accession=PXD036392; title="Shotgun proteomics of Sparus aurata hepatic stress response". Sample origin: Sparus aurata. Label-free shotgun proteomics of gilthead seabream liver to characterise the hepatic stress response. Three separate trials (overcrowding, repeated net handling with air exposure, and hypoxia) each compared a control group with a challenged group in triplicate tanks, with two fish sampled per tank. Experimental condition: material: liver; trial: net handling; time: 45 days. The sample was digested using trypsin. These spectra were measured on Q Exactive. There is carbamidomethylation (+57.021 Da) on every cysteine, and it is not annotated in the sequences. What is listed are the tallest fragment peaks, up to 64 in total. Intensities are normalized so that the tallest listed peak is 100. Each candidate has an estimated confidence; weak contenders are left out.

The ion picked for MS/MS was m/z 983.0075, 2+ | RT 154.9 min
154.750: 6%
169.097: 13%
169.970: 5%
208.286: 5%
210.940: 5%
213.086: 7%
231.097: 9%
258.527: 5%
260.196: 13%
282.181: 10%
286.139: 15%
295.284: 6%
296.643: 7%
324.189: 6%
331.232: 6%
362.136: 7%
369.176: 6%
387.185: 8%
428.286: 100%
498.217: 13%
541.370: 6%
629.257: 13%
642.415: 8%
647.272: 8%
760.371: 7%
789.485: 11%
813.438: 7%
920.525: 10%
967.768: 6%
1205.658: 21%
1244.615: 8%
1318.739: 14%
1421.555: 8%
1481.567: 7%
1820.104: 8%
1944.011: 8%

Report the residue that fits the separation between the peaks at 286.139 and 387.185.
With a residue mass of 101.048, threonine (T) matches the gap of 101.046.

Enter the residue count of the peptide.
Its length is 18 residues.

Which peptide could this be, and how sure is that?
DGLTEMLGDLMFTIPAIK [very high]

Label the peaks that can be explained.
y2: 260.196
y3: 331.232
y4: 428.286
y5: 541.370
y6: 642.415
y7: 789.485
y8: 920.525
y11: 1205.658
y12: 1318.739
b3: 286.139
b4: 387.185
b6: 647.272
b4-H2O: 369.176
b5-H2O: 498.217
b6-H2O: 629.257
int. PA: 169.097
int. TE-H2O: 213.086
int. TE: 231.097
int. IPA: 282.181
int. TEM: 362.136

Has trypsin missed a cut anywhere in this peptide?
No missed sites.

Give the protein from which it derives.
Carboxylesterase type B domain-containing protein (A0A671U713), residues 291 to 308 (not unique: other genes encoding it, 4).

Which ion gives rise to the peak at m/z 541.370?
mz=541.370; ion=y5; description=the last 5 residues (IPAIK), charge 1+